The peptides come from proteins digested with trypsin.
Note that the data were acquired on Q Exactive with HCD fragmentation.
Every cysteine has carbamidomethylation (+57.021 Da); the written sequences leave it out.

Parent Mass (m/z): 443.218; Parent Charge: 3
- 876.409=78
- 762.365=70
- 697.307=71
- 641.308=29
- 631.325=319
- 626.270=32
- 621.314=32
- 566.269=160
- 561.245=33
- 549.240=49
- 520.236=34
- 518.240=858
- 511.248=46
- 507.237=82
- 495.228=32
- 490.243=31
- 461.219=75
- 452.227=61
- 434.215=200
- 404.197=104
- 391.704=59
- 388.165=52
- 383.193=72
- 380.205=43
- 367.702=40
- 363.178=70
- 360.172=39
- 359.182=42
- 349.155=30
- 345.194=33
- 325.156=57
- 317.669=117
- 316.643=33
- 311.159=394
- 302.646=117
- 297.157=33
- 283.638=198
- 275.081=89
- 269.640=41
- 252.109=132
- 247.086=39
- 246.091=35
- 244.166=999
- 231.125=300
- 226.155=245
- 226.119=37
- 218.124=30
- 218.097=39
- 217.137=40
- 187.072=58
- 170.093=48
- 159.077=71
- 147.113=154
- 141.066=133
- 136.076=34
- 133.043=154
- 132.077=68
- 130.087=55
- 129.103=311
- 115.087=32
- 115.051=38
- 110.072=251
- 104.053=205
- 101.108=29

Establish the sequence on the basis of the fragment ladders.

From precursor m/z 443.218 and charge 3+, the neutral mass comes to 1326.632 Da.

y series read C-terminus first; origin at water plus a proton (19.018):
y1 147.113: +128.095 = K
y2 244.166: +97.053 = P
y3 404.197: +160.031 = C(+57.02)
y4 461.219: +57.022 = G
y5 518.240: +57.021 = G
y6 631.325: +113.085 = L/I
y7 762.365: +131.040 = M
y8 876.409: +114.044 = N
The gap from the last y ion to the whole peptide (MH+) is 451.23, which corresponds to a gap, left open

b ladder, starting at 1.007 for a proton, read from the N-terminus:
b ion 187.072: +186.065 = a gap that fits W, or A + D, or E + G (order open)
b ion 452.227: +265.155 = a gap that fits H + K (order open)
b ion 566.269: +114.042 = N
b ion 697.307: +131.038 = M

Combined: {186.065}{265.155}NMLGGCPK. These steps give only the mass of each gap. Leu and Ile weigh the same, so both are written L.

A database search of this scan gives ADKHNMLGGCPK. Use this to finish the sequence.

186.065 = AD (calculated 186.064)
265.155 = KH (calculated 265.154)
The peptide's calculated mass is 1326.617 Da.

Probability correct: 0.90
Ions assigned: y1 147.113, y2 244.166, y3 404.197, y4 461.219, y5 518.240, y6 631.325, y7 762.365, y8 876.409, y9^2 507.237, b2 187.072, b4 452.227, b5 566.269, b5^2 283.638, b6 697.307, b6^2 349.155, b8^2 434.215, y1-18 129.103, y1-17 130.087, y2-18 226.155, b3-18 297.157, b5-17 549.240, a2 159.077, internal-GG 115.051, internal-NM-28 218.097, internal-NM 246.091, internal-HN 252.109, internal-GGC 275.081, internal-KHN 380.205, internal-LGGC 388.165, internal-KHNM 511.248, Imm-K 101.108, Imm-M 104.053, Imm-H 110.072, Imm-C(cam) 133.043